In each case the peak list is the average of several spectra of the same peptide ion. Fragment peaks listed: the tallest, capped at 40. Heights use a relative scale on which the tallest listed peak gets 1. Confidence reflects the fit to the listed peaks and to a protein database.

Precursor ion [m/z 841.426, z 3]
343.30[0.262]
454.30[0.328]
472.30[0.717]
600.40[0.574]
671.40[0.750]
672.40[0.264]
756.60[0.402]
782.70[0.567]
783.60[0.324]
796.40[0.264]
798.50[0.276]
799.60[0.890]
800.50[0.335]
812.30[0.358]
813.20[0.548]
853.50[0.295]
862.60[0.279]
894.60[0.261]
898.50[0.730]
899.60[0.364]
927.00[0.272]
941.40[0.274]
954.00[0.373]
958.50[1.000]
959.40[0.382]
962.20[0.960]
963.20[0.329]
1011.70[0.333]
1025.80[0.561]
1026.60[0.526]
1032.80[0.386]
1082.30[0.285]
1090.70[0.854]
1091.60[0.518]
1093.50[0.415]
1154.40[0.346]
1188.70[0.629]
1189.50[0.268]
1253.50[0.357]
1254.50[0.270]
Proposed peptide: ETEVQNEQPVVEEIVQAQEPVK (secure)
Modifications: none | Formula: C108H176N28O41 | Calculated monoisotopic mass: 2521.2548 Da | Intensity explained: 69% | Cleavages seen: 13 of 21
Fragment annotation: 343.30 = y3 | 472.30 = y4 | 600.40 = y5 | 671.40 = y6 | 672.40 = y6 13C | 756.60 = b13^2+ | 799.60 = y7 | 800.50 = y7 13C | 813.20 = b14^2+ | 853.50 = b15-18^2+ | 862.60 = b15^2+ | 898.50 = y8 | 899.60 = y8 13C | 941.40 = b8-17 | 958.50 = b8 | 959.40 = b8 13C | 962.20 = b17^2+ | 1011.70 = y9 | 1032.80 = y18^2+ | 1082.30 = y19^2+ | 1090.70 = b19^2+ | 1154.40 = b10 | 1188.70 = b21^2+ | 1253.50 = b11 | 1254.50 = b11 13C

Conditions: The sample was sourced from Escherichia coli. The fragmentation method was CID. MS2 resolution: low (0.5 m/z tolerance).